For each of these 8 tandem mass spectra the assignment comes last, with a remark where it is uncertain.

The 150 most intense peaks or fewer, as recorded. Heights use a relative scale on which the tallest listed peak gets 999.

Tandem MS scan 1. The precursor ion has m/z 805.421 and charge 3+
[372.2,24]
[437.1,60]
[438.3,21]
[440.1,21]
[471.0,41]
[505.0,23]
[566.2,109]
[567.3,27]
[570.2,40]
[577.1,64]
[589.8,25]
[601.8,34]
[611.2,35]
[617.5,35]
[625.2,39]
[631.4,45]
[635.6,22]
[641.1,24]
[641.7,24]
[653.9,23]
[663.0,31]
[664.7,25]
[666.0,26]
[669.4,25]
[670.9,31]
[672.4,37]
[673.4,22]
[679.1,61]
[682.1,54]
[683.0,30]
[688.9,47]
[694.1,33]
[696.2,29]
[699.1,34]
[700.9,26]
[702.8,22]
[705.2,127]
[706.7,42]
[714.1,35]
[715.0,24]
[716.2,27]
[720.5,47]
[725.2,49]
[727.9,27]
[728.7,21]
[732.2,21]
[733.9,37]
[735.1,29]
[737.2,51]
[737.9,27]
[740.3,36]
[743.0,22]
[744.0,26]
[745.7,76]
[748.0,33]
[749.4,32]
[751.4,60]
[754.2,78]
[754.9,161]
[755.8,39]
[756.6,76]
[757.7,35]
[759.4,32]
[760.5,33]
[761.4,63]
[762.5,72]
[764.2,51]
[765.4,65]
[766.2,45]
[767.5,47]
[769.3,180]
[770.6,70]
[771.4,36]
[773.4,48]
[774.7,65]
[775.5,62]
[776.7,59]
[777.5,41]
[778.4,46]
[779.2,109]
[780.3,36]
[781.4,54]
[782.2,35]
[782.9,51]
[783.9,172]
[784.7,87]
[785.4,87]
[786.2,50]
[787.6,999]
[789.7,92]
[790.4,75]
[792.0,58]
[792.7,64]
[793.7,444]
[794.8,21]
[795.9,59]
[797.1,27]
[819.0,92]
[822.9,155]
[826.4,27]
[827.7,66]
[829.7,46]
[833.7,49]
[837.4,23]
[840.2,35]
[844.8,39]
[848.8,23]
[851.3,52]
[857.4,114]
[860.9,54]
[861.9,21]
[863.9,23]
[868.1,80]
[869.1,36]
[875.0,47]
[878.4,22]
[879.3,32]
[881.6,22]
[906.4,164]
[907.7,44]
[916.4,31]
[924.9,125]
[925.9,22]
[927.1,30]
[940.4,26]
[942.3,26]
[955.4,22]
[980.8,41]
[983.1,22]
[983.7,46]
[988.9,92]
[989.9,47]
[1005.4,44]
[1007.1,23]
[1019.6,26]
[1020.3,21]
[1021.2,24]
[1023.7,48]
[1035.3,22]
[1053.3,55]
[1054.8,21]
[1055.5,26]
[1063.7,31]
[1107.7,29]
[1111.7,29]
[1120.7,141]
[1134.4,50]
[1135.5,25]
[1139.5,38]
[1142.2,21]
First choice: RVAAQVDGGAQVQQVLNIEC[+45.9877]LR isolated at M+1
P(correct): 98%
Could also be: none
Annotated peaks:
- y_3, 437.1
- y_3 iso1, 438.3
- y_4, 566.2
- y_4 iso1, 567.3
- b_14++, 705.2
- b_15++, 754.9
- y_6, 793.7
- y_6 iso1, 794.8
- b_17++, 868.1
- y_7, 906.4
- b_18++, 924.9
- b_19++, 988.9

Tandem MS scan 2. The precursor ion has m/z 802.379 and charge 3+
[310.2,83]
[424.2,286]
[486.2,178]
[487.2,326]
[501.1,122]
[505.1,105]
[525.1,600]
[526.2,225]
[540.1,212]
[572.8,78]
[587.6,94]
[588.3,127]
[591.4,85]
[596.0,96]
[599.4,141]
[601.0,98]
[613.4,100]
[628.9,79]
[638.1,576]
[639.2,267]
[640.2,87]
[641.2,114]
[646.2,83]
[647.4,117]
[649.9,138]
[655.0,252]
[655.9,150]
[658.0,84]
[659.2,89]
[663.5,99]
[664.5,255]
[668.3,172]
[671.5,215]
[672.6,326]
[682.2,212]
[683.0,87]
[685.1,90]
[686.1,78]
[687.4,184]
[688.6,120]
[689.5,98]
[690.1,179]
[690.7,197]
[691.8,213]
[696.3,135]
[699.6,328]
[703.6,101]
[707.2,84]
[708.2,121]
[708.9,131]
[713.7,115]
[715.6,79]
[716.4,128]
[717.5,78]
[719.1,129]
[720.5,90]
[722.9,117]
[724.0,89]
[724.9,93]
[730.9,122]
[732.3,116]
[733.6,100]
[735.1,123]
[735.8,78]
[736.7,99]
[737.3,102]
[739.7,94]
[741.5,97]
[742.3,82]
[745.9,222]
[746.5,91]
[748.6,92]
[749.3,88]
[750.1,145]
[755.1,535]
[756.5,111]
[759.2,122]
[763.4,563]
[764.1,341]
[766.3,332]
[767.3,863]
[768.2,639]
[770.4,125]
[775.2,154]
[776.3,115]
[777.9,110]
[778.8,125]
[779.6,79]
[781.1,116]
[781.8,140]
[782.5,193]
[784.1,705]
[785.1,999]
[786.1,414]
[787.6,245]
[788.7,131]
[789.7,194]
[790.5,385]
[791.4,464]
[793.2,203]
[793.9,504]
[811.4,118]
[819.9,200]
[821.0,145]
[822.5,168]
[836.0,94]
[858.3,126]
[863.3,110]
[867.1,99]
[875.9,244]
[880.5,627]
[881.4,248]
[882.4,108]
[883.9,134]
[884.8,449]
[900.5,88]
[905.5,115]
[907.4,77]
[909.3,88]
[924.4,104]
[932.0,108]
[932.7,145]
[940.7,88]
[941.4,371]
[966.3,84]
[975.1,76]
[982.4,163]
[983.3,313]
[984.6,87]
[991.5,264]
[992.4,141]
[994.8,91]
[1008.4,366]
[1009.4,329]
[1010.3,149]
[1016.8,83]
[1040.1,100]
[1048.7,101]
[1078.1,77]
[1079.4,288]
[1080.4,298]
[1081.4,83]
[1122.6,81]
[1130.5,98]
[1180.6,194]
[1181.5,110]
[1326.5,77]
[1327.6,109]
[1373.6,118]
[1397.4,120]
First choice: FKTNDEGN[+0.9840]GNFTAQLELTNYK
P(correct): 55%
Could also be: FKTN[+0.9840]DEGNGNFTAQLELTNYK (prob. 20%); FKTNDEGNGN[+0.9840]FTAQLELTNYK (prob. 15%)
Annotated peaks (top candidate):
- y_2, 310.2
- y_3, 424.2
- y_4, 525.1
- y_4 iso1, 526.2
- y_5, 638.1
- y_5 iso1, 639.2
- y_11++, 664.5
- b_13++, 699.6
- b_14++, 763.4
- y_6, 767.3
- b_15++, 819.9
- y_15++, 836.0
- y_7, 880.5
- y_7 iso1, 881.4
- b_16++, 884.8
- y_16++, 900.5
- b_8, 907.4
- b_17++, 941.4
- y_8, 1008.4
- b_10, 1078.1
- y_9, 1079.4
- y_10, 1180.6
- y_10 iso1, 1181.5
- b_12, 1326.5
- y_11, 1327.6
- b_13, 1397.4

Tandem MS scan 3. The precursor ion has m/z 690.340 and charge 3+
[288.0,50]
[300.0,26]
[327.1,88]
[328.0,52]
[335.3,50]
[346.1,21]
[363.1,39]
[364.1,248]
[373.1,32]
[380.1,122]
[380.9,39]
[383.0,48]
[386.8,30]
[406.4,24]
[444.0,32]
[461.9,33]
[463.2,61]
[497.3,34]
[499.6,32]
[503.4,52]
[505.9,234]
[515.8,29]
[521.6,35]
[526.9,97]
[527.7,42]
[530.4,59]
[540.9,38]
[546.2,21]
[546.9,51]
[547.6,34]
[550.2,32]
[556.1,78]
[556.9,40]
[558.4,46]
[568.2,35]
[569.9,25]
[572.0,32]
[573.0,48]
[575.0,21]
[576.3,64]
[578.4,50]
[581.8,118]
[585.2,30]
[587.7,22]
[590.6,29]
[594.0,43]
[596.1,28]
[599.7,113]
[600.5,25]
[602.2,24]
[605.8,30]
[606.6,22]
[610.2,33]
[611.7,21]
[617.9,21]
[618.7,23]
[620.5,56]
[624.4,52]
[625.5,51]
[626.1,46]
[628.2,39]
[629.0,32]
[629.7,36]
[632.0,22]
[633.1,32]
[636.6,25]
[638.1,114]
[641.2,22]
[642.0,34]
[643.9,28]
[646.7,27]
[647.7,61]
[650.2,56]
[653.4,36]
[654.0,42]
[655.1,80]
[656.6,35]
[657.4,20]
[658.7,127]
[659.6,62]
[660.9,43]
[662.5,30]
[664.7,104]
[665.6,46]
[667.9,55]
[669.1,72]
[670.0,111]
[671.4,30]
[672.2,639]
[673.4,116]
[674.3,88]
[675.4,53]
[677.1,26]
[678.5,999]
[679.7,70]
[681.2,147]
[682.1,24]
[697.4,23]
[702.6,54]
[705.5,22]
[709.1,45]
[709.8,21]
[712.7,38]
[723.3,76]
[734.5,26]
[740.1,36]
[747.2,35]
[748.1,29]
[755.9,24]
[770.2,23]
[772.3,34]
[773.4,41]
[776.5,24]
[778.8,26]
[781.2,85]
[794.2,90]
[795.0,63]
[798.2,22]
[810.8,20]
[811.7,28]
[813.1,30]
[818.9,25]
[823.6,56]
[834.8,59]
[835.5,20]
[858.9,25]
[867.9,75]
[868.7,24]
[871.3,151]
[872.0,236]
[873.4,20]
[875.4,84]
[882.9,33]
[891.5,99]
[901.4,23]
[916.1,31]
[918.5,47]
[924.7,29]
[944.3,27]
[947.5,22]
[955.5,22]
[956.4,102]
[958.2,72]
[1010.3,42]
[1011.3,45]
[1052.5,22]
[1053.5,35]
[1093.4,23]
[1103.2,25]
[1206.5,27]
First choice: SAELNKEVSTN[+0.9840]TAM[+15.9949]IQTSK
P(correct): 95%
Could also be: none
Annotated peaks:
- y_3, 335.3
- y_4, 463.2
- y_9++, 505.9
- y_5, 576.3
- y_11++, 599.7
- y_17+++ or b_12++, 638.1
- b_13-H2O++, 664.7
- y_6, 723.3
- b_7, 772.3
- y_7, 794.2
- b_8, 871.3
- y_16++, 891.5
- y_17++, 956.4

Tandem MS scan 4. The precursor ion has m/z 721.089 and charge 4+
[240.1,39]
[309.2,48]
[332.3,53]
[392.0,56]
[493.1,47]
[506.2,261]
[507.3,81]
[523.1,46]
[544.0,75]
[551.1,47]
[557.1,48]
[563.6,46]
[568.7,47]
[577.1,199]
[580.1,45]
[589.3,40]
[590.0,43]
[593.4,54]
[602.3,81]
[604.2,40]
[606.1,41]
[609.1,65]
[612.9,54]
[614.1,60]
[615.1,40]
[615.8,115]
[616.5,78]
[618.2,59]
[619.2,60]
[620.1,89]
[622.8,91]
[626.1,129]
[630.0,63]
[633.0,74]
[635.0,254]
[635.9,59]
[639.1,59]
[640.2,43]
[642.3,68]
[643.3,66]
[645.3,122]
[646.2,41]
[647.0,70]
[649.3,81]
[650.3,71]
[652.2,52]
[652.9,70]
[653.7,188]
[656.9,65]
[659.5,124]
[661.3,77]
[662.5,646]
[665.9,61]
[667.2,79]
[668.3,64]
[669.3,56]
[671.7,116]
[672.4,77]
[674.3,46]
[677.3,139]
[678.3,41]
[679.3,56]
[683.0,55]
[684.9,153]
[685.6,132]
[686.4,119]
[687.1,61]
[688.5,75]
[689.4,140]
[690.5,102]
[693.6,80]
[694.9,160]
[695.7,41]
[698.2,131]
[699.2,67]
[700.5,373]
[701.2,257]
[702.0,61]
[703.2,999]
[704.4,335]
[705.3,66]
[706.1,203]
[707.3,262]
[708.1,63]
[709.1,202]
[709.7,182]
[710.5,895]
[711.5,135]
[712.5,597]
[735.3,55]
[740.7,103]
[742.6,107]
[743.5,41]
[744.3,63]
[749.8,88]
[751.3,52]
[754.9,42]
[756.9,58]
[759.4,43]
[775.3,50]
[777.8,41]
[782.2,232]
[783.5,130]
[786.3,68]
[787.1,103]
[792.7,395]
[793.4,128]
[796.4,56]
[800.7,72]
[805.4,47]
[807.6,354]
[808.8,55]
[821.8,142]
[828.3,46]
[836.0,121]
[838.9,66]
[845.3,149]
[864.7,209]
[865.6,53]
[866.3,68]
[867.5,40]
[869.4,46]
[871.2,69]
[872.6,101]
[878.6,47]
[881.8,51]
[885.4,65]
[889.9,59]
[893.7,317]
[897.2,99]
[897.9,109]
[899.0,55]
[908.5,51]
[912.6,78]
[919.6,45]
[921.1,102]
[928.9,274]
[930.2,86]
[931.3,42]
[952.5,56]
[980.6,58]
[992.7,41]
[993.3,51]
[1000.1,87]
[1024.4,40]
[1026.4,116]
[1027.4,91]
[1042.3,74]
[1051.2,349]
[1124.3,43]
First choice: LEKEIETYHN[+0.9840]LLEGGQEDFESSGAGK
P(correct): 80%
Could also be: none
Annotated peaks:
- y_6, 506.2
- y_6 iso1, 507.3
- y_7 or y_13++, 635.0
- b_17+++, 662.5
- b_18+++, 700.5
- b_19+++, 749.8
- y_8, 782.2
- b_20+++, 792.7
- b_13++, 807.6
- b_21+++, 821.8
- b_14++, 836.0
- b_15++, 864.7
- b_24+++, 893.7
- y_9, 897.2
- y_10, 1026.4
- y_10 iso1, 1027.4

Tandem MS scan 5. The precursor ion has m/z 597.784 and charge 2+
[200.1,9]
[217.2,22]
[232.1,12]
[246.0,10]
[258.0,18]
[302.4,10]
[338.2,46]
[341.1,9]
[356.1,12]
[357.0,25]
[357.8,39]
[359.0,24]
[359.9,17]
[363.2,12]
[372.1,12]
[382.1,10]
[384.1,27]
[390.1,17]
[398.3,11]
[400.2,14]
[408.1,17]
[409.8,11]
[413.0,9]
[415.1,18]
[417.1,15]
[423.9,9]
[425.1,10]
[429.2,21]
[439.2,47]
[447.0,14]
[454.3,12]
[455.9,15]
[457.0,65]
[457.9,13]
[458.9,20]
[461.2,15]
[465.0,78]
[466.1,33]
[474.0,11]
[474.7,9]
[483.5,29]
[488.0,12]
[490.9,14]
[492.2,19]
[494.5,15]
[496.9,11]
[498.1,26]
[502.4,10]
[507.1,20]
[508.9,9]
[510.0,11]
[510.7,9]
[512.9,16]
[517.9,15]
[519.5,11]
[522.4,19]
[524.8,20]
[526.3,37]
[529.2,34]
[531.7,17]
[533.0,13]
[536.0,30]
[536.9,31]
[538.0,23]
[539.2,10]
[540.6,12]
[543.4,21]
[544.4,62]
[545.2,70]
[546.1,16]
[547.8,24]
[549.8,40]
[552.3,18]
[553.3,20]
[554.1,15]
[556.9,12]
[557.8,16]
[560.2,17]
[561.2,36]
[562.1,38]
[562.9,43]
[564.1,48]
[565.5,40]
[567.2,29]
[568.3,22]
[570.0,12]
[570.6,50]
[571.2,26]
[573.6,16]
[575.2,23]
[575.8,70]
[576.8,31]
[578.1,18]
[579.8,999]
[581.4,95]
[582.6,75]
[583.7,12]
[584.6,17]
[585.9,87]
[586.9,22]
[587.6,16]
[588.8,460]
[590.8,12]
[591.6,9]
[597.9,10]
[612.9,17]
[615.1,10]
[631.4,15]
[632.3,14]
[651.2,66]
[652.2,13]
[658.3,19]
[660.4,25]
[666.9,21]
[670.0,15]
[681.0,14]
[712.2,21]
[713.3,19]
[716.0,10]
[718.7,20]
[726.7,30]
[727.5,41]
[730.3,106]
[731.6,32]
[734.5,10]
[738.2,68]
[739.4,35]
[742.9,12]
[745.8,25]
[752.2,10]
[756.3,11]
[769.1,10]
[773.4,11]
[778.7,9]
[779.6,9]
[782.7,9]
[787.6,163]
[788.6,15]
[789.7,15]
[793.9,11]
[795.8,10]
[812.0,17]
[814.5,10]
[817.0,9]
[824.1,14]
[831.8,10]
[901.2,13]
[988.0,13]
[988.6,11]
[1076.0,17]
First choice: ATGGGLSSVGGGSST
P(correct): 99%
Could also be: none
Annotated peaks:
- a_6, 429.2
- b_6-H2O, 439.2
- b_6, 457.0
- b_6 iso1, 457.9
- y_6, 465.0
- y_6 iso1, 466.1
- b_7-H2O, 526.3
- b_7, 544.4
- y_7, 564.1
- precursor-H2O++, 588.8
- y_8, 651.2
- y_8 iso1, 652.2
- b_9-H2O, 712.2
- b_9, 730.3
- y_9, 738.2
- y_9 iso1, 739.4
- b_10, 787.6
- b_10 iso1, 788.6

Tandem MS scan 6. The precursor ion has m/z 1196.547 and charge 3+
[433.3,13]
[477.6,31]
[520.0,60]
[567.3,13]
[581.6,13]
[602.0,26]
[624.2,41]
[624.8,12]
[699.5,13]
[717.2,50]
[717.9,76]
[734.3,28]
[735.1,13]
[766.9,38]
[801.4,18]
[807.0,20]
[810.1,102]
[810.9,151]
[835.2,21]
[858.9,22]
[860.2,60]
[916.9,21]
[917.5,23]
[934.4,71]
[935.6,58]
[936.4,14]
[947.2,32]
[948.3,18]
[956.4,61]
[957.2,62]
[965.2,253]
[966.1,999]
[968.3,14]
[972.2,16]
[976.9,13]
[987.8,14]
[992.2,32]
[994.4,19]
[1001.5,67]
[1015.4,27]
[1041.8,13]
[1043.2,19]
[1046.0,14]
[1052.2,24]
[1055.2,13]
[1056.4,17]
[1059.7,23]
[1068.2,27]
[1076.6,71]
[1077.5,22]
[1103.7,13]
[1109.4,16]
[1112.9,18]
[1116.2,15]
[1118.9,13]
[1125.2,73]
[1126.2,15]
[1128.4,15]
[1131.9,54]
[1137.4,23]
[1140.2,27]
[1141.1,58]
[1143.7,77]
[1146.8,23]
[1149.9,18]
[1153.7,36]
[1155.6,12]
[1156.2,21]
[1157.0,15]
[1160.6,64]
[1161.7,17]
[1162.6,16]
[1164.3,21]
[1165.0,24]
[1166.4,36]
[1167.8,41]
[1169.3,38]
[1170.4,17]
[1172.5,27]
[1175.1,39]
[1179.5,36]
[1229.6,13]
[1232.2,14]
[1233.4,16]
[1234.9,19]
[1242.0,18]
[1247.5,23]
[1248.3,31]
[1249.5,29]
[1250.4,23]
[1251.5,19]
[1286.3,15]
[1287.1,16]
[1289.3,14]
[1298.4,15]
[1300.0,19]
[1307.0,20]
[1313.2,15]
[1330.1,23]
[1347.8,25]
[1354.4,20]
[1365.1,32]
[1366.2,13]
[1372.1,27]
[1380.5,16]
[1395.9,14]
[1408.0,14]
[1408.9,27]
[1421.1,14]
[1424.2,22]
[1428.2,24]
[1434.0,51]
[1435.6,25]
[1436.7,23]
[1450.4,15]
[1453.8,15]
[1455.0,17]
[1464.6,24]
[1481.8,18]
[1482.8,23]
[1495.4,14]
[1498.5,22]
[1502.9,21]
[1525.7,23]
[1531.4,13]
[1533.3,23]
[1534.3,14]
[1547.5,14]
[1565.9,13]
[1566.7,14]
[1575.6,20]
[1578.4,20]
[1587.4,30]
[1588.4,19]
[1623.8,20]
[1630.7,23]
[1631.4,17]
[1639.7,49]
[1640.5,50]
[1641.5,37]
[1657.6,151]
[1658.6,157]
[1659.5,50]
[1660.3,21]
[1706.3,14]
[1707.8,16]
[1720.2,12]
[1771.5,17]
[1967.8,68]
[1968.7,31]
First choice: TLLEGEESRM[+15.9949]SGEC[+45.9877]APN[+0.9840]VSVSVSTSHTTISGGGSR isolated at M+2
P(correct): 70%
Could also be: TLLEGEESRM[+15.9949]SGEC[+45.9877]APNVSVSVSTSHTTISGGGSR isolated at M+3 (prob. 20%)
Annotated peaks (top candidate):
- y_8, 734.3
- y_17++, 810.1
- y_18++, 860.2
- y_19++, 917.5
- b_17++, 934.4
- y_20++, 966.1
- y_11, 1059.7
- y_12, 1160.6
- y_12 iso1, 1161.7
- y_24++, 1169.3
- b_13, 1435.6
- b_13 iso1, 1436.7

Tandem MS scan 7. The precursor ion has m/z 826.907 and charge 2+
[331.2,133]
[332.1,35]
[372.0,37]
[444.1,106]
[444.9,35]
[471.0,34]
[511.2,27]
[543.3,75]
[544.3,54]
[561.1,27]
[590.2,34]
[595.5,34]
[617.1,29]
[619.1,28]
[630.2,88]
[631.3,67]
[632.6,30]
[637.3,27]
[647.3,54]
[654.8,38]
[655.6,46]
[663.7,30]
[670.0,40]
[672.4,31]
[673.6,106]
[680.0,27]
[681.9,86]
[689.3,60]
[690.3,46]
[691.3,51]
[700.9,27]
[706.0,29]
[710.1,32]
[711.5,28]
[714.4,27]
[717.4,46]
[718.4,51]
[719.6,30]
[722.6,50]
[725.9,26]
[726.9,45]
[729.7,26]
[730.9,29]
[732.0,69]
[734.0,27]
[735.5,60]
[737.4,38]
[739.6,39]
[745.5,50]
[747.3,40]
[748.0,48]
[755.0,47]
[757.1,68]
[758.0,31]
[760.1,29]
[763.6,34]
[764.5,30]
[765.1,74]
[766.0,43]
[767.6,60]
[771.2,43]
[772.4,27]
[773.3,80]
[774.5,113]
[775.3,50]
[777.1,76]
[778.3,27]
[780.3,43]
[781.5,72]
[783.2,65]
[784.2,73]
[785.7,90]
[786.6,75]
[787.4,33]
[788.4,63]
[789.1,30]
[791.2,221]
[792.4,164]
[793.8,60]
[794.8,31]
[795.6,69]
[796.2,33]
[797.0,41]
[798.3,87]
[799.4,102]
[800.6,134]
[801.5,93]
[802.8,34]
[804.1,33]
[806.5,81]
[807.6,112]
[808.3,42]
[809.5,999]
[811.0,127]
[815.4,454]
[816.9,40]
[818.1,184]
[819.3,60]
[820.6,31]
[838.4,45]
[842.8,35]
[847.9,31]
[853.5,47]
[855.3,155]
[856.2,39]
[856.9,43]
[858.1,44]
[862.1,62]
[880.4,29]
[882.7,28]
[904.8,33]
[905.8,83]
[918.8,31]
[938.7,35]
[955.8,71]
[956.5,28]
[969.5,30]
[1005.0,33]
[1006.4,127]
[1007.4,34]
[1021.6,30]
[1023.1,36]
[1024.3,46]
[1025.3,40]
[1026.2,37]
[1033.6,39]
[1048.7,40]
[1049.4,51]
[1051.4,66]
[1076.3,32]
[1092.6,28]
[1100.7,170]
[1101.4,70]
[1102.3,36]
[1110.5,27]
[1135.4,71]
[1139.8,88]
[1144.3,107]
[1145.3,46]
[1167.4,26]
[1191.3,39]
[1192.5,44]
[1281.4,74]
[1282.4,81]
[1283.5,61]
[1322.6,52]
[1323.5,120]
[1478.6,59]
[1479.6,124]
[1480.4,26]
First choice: SQGVFQC[+47.9847]GPASVIGVR
P(correct): 85%
Could also be: none
Annotated peaks:
- y_3, 331.2
- b_4, 372.0
- y_4, 444.1
- y_5, 543.3
- y_6 or b_6-NH3, 630.2
- b_6, 647.3
- y_13-H2O++, 681.9
- y_15-H2O++, 774.5
- y_8 or b_7, 798.3
- precursor-H2O++, 818.1
- y_9 or b_8, 855.3
- y_10, 1006.4
- y_10 iso1, 1007.4
- b_13, 1322.6
- b_15, 1478.6

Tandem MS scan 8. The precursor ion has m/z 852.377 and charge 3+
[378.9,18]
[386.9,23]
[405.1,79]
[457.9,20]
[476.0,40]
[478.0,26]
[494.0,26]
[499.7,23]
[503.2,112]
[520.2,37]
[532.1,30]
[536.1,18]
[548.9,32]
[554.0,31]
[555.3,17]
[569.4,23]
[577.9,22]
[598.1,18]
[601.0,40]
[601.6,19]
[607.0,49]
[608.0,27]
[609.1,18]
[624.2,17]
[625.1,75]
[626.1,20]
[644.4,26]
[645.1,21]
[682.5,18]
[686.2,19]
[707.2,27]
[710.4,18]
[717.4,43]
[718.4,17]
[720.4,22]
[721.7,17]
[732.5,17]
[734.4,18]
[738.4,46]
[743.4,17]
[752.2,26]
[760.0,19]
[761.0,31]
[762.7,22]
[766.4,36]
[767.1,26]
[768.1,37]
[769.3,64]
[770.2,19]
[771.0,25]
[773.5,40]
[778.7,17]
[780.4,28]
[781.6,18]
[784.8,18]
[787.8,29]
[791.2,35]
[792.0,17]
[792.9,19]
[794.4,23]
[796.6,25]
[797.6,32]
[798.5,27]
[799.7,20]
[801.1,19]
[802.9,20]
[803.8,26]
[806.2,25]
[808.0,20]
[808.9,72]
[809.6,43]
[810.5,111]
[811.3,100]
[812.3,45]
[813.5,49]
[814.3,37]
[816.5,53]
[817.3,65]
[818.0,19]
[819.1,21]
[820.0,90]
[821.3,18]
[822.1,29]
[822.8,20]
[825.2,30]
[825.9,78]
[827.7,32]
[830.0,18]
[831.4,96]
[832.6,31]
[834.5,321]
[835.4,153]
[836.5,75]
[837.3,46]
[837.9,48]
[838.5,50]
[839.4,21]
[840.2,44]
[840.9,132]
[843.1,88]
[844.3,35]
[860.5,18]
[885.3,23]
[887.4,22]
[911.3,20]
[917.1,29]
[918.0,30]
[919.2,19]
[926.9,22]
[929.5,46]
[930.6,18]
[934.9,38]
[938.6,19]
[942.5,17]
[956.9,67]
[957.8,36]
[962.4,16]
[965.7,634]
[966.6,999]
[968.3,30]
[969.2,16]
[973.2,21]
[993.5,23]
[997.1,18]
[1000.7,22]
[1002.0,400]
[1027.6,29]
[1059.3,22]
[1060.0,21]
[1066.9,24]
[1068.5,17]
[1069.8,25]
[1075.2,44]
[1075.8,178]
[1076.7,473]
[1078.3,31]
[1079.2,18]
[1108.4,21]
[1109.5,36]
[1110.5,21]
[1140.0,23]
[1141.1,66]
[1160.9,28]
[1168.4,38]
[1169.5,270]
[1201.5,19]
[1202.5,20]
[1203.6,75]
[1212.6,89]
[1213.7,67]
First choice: MSGEC[+45.9877]APN[+0.9840]VSVSVSTSHTTISGGGSR
P(correct): 90%
Could also be: none
Annotated peaks:
- b_4, 405.1
- y_6-NH3, 503.2
- y_6, 520.2
- b_6, 625.1
- b_6 iso1, 626.1
- y_17++, 810.5
- b_8-NH3, 820.0
- y_20++, 965.7
- y_21++, 1002.0
- y_22++, 1075.8
- y_24++, 1169.5
- y_25++, 1212.6

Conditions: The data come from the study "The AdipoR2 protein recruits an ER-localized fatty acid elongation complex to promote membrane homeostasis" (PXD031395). The study covers Caenorhabditis elegans and Homo sapiens. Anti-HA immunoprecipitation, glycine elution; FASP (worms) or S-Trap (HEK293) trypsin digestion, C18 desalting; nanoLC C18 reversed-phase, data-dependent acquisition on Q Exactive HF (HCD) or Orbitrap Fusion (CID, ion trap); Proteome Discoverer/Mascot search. Sample details: material: whole worms; extract: anti-HA immunoprecipitate; method: Orbitrap Fusion, CID ion trap. The protease used was trypsin. The data were collected using CID fragmentation. Low-resolution MS/MS; allow 0.5 m/z on fragment masses.